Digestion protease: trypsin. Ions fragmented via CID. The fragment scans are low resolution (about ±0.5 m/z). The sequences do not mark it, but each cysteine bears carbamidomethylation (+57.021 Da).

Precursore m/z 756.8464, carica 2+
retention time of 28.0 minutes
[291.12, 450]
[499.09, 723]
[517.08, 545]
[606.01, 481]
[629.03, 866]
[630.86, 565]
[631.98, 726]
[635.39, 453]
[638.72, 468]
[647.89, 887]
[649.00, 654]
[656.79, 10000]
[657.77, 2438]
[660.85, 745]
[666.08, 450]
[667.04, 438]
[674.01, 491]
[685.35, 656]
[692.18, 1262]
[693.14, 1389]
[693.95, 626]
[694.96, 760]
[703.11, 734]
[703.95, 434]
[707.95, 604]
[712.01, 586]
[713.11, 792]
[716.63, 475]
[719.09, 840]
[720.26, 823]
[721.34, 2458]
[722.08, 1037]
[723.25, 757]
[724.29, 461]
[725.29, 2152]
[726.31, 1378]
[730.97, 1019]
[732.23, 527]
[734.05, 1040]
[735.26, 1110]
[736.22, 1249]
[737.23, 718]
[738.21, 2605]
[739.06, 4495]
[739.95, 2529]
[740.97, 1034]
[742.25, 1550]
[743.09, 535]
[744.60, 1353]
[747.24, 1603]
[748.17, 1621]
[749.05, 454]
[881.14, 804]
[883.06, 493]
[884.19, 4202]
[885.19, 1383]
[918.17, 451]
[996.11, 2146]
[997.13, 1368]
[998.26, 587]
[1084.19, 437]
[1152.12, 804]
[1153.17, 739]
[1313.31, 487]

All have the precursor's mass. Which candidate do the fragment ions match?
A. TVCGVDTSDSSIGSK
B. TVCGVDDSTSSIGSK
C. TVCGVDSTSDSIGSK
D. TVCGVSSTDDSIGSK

Best fit: C
Matched b and y ions: 9 for A, 9 for B, 11 for C and 8 for D.

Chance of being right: 0.99
Labelled peaks:
| m/z | ion |
|---|---|
| 656.79 | y13^2 |
| 748.17 | precursor-H2O^2 |
| 693.14 | y7 |
| 647.89 | y13-H2O^2 |
| 719.09 | b7 |
| 693.95 | y7 iso1 |
| 517.08 | b5 |
| 291.12 | y3 |